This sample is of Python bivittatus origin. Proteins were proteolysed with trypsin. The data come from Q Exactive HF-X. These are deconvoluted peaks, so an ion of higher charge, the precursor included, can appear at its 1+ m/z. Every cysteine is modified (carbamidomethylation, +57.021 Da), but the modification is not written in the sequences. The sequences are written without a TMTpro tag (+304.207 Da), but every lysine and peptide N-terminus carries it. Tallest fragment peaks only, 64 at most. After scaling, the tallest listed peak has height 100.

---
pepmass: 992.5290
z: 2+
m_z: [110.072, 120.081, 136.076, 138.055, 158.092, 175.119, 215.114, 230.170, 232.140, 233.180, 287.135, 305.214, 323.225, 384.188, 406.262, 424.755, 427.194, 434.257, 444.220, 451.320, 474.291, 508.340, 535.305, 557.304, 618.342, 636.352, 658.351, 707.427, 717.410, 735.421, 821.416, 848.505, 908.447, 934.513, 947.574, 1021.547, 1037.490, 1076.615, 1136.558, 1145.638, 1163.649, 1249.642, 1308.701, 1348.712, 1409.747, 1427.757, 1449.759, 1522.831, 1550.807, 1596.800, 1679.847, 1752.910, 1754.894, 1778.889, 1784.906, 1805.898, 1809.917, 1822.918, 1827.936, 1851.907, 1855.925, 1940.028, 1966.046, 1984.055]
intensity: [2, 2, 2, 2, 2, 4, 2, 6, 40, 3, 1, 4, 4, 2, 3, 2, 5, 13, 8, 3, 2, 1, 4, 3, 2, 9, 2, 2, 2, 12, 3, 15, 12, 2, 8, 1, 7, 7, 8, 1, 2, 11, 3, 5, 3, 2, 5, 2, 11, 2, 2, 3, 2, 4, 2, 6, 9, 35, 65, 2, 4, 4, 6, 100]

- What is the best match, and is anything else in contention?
  ETTVLVESYTLPDGR, 99%

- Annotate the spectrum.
  175.119 = y1, 232.140 = y2, 444.220 = y4, 557.304 = y5, 658.351 = y6, 821.416 = y7, 908.447 = y8, 1037.490 = y9, 1136.558 = y10, 1249.642 = y11, 1348.712 = y12, 1449.759 = y13, 1550.807 = y14, 434.257 = b1, 535.305 = b2, 636.352 = b3, 735.421 = b4, 848.505 = b5, 947.574 = b6, 1076.615 = b7, 1163.649 = b8, 1427.757 = b10, 1752.910 = b13, 158.092 = y1-NH3, 215.114 = y2-NH3, 427.194 = y4-NH3, 618.342 = b3-H2O, 717.410 = b4-H2O, 1145.638 = b8-H2O, 1308.701 = b9-H2O, 1409.747 = b10-H2O, 1522.831 = b11-H2O, 406.262 = a1, 707.427 = a4, 1984.055 = precursor, 136.076 = Y immonium, 305.214 = tag ion

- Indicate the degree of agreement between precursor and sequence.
  Error in ppm: -2.6 (calculated m/z 992.5315).